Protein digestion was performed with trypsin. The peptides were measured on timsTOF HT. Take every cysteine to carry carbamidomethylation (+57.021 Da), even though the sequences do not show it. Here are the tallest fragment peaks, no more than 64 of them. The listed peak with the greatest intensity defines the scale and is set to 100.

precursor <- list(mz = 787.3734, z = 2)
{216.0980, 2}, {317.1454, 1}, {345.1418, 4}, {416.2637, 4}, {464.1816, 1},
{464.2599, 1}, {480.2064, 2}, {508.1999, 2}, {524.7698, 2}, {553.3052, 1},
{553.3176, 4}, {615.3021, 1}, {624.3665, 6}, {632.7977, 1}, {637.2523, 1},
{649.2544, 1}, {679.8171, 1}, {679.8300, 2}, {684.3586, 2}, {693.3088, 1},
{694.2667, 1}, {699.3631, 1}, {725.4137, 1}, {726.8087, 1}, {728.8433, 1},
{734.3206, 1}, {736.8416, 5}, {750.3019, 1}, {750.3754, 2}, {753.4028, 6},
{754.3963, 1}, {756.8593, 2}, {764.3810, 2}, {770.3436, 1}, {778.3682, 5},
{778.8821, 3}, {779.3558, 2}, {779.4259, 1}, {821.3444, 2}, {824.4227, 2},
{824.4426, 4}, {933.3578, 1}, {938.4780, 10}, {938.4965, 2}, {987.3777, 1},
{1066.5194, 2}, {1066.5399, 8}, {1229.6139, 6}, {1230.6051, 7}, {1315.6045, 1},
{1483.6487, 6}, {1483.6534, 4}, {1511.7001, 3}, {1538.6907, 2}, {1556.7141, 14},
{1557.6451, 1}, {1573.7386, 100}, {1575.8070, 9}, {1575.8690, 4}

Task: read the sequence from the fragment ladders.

The neutral mass calculated from the precursor m/z 787.3734 and charge 2+ is 1572.732 Da.

y series | from C-terminus | start H2O + H+ (19.018):
y 416.2637: +397.2459 = a gap of unknown composition
y 553.3176: +137.0539 = H
y 624.3665: +71.0489 = A
y 753.4028: +129.0363 = E
y 824.4426: +71.0398 = A
y 938.4780: +114.0354 = N
y 1066.5399: +128.0619 = Q
y 1229.6139: +163.0740 = Y
The gap from the last y ion to the whole peptide (MH+) is 344.13, which corresponds to a gap of unknown composition

From the N-terminus, the b series, with one proton (1.007) as its origin:
b2 216.0980: +215.0907 = a gap that may be N + T, or Q + S (this step gives no order)
b3 345.1418: +129.0438 = E
b4 508.1999: +163.0581 = Y
b6 750.3019: +242.1020 = a gap that may be N + Q (this step gives no order)
b7 821.3444: +71.0425 = A

What the steps support is (215.0907 Da)EYQNAEAH(397.2459 Da); they leave the rest open.

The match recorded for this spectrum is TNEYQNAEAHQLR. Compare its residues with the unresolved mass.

215.0907 Da is TN, whose residues add up to 215.091.
397.2459 Da is QLR, whose residues add up to 397.244.
Peptide mass: 1572.728 Da (calculated).

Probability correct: 0.99
Peak assignments: y3 +QLR (416.2637) | y4 +H (553.3176) | y5 +A (624.3665) | y6 +E (753.4028) | y7 +A (824.4426) | y8 +N (938.4780) | y9 +Q (1066.5399) | y10 +Y (1229.6139) | y10 2+ (615.3021) | y11 2+ +E (679.8300) | y12 2+ +N (736.8416) | b2 +TN (216.0980) | b3 +E (345.1418) | b4 +Y (508.1999) | b6 +QN (750.3019) | b7 +A (821.3444) | y9-H2O 2+ (524.7698) | b8-NH3 (933.3578) | a3 (317.1454) | a4 (480.2064) | precursor-H2O 2+ (778.3682) | precursor (1573.7386)